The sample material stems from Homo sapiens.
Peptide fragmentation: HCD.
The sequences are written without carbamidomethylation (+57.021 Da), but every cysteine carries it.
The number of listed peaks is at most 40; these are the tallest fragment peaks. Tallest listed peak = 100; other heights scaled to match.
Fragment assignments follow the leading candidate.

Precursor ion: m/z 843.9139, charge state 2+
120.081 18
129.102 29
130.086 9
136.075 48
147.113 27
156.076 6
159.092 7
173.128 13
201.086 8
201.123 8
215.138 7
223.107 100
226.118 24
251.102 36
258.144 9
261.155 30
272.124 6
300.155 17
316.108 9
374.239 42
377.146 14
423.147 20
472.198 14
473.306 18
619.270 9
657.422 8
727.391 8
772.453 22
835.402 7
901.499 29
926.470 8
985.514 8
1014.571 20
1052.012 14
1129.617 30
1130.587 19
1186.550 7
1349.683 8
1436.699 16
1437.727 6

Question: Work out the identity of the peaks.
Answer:
147.113,y1
261.155,y2
374.239,y3
473.306,y4
657.422,y6
772.453,y7
901.499,y8
1014.571,y9
1129.617,y10
1349.683,y12
1436.699,y13
251.102,b2
129.102,y1-18
130.086,y1-17
377.146,b4-18
223.107,a2
835.402,p-17^2+
300.155,DAL internal
423.147,SGYD internal
136.075,Imm-Y

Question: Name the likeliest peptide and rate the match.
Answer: SYSGYDIEDALVLNK - secure

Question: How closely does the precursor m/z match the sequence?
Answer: -0.9 ppm, based on a calculated m/z of 843.9147.

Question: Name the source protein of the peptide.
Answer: DNA-directed RNA polymerase III subunit RPC2 (POLR3B, Q9NW08), residues 745 to 759.